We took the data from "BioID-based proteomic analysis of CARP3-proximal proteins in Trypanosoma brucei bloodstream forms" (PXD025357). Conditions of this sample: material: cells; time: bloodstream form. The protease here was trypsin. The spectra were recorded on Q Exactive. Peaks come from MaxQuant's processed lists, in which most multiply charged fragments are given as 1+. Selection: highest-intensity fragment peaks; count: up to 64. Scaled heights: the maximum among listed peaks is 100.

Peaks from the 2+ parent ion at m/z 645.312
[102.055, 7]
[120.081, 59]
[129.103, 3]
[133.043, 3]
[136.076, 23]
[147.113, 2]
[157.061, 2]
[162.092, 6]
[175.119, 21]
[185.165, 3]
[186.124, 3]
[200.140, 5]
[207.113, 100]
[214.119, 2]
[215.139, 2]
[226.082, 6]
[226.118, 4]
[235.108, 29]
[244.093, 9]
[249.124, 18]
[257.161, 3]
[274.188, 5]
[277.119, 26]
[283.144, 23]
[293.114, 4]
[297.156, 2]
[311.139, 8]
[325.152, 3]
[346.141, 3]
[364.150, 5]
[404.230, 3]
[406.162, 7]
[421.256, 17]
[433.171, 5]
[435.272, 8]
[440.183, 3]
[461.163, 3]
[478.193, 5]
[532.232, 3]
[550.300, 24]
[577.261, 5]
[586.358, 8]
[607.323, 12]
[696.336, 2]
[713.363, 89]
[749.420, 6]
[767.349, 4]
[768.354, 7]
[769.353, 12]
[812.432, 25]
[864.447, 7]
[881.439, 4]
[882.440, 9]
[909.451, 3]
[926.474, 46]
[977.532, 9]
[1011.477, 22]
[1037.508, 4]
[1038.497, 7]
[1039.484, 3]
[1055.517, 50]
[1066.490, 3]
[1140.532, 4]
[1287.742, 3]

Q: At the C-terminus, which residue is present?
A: Arginine, written R.

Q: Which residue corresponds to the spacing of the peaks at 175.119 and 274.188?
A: The gap equals 99.069 and corresponds to valine (V), which has a residue mass of 99.068.

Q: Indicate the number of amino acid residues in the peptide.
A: 10 residues.

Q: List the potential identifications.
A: SFENVYEFVR (confident, 99%)

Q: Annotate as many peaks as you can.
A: 175.119 [y1]; 274.188 [y2]; 421.256 [y3]; 550.300 [y4]; 713.363 [y5]; 812.432 [y6]; 926.474 [y7]; 1055.517 [y8]; 235.108 [b2]; 364.150 [b3]; 478.193 [b4]; 577.261 [b5]; 257.161 [y2-NH3]; 404.230 [y3-NH3]; 696.336 [y5-NH3]; 909.451 [y7-NH3]; 1037.508 [y8-H2O]; 1038.497 [y8-NH3]; 346.141 [b3-H2O]; 461.163 [b4-NH3]; 207.113 [a2]; 186.124 [internal-NV-CO]; 214.119 [internal-NV]; 226.082 [internal-EN-H2O]; 244.093 [internal-EN]; 249.124 [internal-FE-CO]; 277.119 [internal-FE]; 293.114 [internal-YE]; 440.183 [internal-YEF]; 102.055 [imm E]; 120.081 [imm F]; 136.076 [imm Y]

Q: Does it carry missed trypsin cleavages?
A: No, none.

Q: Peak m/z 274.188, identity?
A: The signal at m/z 274.188 is annotated y2: the last 2 residues (VR), charge 1+.